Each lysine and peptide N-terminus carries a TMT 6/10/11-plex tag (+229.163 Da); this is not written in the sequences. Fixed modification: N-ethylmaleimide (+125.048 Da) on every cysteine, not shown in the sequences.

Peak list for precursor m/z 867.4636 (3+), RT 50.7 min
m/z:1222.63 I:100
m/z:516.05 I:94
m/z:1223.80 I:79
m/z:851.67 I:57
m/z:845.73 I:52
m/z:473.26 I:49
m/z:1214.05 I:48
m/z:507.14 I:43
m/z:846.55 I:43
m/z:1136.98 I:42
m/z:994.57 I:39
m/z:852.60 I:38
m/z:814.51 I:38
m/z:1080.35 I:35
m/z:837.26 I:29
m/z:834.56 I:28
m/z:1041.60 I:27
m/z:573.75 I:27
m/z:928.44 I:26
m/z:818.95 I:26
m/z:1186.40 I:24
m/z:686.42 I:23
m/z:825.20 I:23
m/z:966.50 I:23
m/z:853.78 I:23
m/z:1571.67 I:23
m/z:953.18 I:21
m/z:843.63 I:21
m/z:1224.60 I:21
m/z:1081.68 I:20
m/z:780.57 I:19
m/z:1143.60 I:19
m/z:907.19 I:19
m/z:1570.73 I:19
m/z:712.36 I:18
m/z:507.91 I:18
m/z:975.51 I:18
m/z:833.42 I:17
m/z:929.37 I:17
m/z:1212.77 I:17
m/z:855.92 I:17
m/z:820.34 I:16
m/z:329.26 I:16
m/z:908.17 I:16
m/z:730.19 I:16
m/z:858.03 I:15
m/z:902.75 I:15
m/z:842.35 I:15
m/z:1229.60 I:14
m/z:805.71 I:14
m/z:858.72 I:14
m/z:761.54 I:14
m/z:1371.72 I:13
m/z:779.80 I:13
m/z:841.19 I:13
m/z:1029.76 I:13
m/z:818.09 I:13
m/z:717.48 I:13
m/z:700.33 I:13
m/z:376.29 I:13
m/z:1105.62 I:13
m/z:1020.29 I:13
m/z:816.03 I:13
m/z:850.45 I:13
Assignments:
* 902.75 = y5
* 516.05 = y6²⁺
* 1371.72 = y9
* 686.42 = y9²⁺
* 730.19 = y10²⁺
* 780.57 = y11²⁺
* 837.26 = y12²⁺
* 966.50 = y14²⁺
* 1080.35 = y15²⁺
* 1136.98 = y16²⁺
* 329.26 = b1
* 928.44 = b5
* 1041.60 = b6
* 1229.60 = b8
* 1570.73 = b11
* 1214.05 = b16²⁺
* 841.19 = b12-H2O²⁺
* 929.37 = b5 M+1
* 1571.67 = b11 M+1
ID: VLCEELTSPEDQQELKR
Probability correct: 0.99
Chemical formula: C106[13C]8H188N26[15N]2O38S
Precursor error: +4.6 ppm
Bonds covered: 10 of 16
Protein match: Nesprin-2 (Syne2, Q6ZWQ0)
Location: 997-1013

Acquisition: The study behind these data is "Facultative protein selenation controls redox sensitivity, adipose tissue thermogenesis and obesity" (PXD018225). Taxon: Mus musculus. The digesting enzyme was trypsin. Acquired on LTQ Orbitrap Velos with CID. Low-resolution MS/MS; allow 0.5 m/z on fragment masses.